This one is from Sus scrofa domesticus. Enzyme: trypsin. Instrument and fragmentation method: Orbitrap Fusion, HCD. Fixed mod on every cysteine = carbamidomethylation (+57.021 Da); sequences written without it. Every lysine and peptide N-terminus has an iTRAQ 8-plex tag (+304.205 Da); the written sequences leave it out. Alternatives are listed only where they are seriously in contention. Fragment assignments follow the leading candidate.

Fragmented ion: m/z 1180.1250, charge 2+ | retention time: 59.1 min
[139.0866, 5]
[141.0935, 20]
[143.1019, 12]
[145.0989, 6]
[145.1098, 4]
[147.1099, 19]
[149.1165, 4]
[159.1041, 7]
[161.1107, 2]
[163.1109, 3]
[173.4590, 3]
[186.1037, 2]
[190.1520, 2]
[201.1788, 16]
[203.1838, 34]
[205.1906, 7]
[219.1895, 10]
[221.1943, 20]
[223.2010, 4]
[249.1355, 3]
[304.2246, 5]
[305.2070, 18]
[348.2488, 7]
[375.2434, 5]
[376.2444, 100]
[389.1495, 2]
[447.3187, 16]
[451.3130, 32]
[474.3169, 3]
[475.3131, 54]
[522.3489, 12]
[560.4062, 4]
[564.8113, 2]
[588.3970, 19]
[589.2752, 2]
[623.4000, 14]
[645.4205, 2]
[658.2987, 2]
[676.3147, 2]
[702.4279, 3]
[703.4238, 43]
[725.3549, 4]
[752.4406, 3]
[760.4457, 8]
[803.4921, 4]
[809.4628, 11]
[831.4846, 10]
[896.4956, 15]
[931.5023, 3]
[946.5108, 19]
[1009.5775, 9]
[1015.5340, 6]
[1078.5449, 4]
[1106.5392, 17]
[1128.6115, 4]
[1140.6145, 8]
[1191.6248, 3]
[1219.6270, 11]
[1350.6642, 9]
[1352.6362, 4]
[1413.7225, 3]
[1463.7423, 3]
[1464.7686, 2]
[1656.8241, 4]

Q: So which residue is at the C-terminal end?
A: Lysine, K.

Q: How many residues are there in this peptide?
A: The peptide is 17 residues long.

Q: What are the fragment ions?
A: {"376.2444": "b1", "475.3131": "b2", "703.4238": "b4", "451.3130": "y1", "588.3970": "b3", "946.5108": "b7", "1106.5392": "b8", "447.3187": "a2", "896.4956": "y6", "623.4000": "y3", "522.3489": "y2", "809.4628": "y5", "1219.6270": "b9", "831.4846": "b6", "1350.6642": "b10", "1009.5775": "y7", "1140.6145": "y8", "760.4457": "b5", "348.2488": "a1", "1078.5449": "a8", "1656.8241": "y13", "560.4062": "a3", "803.4921": "a6", "1463.7423": "b11", "1413.7225": "y10", "752.4406": "y4", "1191.6248": "a9", "389.1495": "int DCI"}

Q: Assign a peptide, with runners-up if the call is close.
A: AVLDGADCIMLSGETAK
Certainty: secure
Lower-ranked matches: none in contention

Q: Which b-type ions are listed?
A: b1, b2, b3, b4, b5, b6, b7, b8, b9, b10 and b11.

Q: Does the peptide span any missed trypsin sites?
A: Zero.

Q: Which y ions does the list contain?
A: y1, y2, y3, y4, y5, y6, y7, y8, y10 and y13.

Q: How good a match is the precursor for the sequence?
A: Against the calculated m/z of 1180.1265, the error is -1.3 ppm.